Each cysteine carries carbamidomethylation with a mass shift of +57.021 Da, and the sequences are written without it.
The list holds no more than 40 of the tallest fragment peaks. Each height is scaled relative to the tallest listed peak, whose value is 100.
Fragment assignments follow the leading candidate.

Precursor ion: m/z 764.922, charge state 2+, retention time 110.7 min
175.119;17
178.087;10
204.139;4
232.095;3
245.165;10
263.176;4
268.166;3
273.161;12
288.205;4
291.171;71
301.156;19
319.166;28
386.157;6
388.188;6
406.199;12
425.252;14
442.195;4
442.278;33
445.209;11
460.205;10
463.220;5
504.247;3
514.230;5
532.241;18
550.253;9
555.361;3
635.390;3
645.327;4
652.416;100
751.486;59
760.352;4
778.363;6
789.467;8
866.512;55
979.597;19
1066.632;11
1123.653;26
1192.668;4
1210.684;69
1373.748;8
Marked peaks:
  175.119 y1 +R
  442.278 y4 +PAV
  555.361 y5 +I
  652.416 y6 +P
  751.486 y7 +V
  866.512 y8 +D
  979.597 y9 +I
  1066.632 y10 +S
  1123.653 y11 +G
  1210.684 y12 +S
  1373.748 y13 +Y
  319.166 b2 +[+42.0106]-IY
  406.199 b3 +S
  463.220 b4 +G
  550.253 b5 +S
  778.363 b7 +ID
  425.252 y4-NH3
  635.390 y6-NH3
  1192.668 y12-H2O
  301.156 b2-H2O
  388.188 b3-H2O
  445.209 b4-H2O
  532.241 b5-H2O
  645.327 b6-H2O
  760.352 b7-H2O
  291.171 a2
  232.095 SGS internal
  268.166 PAV internal
Suggested sequence: [+42.0106]-IYSGSIDVPIPAVR (confidence 80%) / none of these (confidence 20%)

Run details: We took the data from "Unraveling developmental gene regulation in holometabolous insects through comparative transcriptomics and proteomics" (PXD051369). Sampled organism(s): Bombyx mori. Proteolysis: trypsin. Fragment spectra were generated by HCD and measured on Orbitrap Exploris 480.